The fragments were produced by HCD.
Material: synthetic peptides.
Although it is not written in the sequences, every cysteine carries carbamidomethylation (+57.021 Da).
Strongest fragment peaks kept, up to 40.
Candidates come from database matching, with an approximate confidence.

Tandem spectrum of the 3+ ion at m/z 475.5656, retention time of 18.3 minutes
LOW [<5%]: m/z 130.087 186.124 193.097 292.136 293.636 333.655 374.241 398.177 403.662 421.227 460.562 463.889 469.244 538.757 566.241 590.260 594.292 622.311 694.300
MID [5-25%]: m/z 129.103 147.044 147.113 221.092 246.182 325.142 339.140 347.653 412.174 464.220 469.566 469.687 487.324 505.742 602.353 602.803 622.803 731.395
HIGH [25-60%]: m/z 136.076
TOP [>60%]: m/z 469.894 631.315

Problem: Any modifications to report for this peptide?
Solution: No.

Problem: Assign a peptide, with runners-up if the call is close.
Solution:
1. YGKCGQEDLQVK (confident, 99%)

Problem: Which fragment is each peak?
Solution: 147.11 [y1], 246.18 [y2], 374.24 [y3], 487.32 [y4], 602.35 [y5], 731.40 [y6], 538.76 [y9(2+)], 602.80 [y10(2+)], 631.32 [y11(2+)], 221.09 [b2], 566.24 [b5], 694.30 [b6], 347.65 [b6(2+)], 412.17 [b7(2+)], 469.69 [b8(2+)], 590.26 [b10(2+)], 129.10 [y1-H2O], 130.09 [y1-NH3], 421.23 [y7-H2O(2+)], 594.29 [y10-NH3(2+)], 622.31 [y11-H2O(2+)], 622.80 [y11-NH3(2+)], 339.14 [b6-NH3(2+)], 403.66 [b7-NH3(2+)], 193.10 [a2], 469.57 [p-H2O(3+)], 469.89 [p-NH3(3+)], 186.12 [int(GK)], 136.08 [immonium Y]

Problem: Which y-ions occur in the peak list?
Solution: y1, y2, y3, y4, y5, y6, y9, y10 and y11.

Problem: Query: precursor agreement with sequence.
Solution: Theoretical m/z 475.5661; mass error -1.1 ppm.